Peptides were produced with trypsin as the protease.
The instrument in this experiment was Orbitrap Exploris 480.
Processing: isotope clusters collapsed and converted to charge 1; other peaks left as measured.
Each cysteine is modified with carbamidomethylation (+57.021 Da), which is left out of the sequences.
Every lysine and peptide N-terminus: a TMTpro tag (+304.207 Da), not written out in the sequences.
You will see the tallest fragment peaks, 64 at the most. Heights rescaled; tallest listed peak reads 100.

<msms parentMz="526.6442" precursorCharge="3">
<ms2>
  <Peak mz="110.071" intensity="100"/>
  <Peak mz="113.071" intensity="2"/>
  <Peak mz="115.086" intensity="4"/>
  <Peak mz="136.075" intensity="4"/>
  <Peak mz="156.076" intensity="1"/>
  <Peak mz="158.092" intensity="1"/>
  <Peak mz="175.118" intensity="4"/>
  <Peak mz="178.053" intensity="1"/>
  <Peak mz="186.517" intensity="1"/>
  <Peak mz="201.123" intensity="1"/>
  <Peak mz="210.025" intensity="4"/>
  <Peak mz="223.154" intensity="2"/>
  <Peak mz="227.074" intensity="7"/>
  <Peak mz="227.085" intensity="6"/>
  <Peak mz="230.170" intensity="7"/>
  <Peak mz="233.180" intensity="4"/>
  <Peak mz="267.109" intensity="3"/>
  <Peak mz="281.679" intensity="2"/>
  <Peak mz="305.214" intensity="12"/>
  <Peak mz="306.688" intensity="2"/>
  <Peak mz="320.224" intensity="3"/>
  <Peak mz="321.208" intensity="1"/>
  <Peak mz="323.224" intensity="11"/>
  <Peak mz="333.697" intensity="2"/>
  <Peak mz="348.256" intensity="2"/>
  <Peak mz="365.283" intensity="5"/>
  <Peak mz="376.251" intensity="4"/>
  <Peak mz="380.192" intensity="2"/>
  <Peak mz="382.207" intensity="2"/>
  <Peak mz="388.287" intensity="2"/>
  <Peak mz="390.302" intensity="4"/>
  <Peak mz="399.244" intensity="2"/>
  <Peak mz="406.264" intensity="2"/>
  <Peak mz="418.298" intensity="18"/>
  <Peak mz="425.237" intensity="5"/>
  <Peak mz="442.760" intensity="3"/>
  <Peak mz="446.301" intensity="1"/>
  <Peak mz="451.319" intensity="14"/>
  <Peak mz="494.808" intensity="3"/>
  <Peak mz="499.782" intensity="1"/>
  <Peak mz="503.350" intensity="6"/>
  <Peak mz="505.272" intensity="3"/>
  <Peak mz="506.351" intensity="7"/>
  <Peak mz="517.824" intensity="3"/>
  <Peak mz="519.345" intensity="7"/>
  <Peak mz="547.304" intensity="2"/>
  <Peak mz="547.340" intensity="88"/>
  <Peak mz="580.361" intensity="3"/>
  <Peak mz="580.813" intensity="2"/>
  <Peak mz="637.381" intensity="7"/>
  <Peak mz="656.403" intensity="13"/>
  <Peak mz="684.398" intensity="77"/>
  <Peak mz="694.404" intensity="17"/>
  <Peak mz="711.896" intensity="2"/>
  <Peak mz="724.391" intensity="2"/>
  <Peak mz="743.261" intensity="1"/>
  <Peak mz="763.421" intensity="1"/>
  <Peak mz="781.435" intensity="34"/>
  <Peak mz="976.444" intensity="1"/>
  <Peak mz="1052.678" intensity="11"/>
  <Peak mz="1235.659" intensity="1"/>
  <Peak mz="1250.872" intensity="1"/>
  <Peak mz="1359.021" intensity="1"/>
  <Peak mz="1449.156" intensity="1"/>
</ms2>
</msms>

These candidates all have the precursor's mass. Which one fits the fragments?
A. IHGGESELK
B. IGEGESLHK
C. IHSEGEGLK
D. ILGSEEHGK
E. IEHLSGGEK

Answer: E (IEHLSGGEK).

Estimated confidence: confident
Peak assignments:
110.07,imm(H)
201.12,internal-LS
267.11,internal-EH
281.68,y2-H2O++
305.21,whole tag
333.70,b3-H2O++
380.19,internal-EHL
390.30,a1+
399.24,b4++
418.30,b1+
442.76,b5++
451.32,y1+
499.78,b7++
519.35,a2+
547.34,b2+
580.36,y2+
580.81,y8++
637.38,y3+
656.40,a3+
684.40,b3+
694.40,y4+
763.42,y5-H2O+
781.44,y5+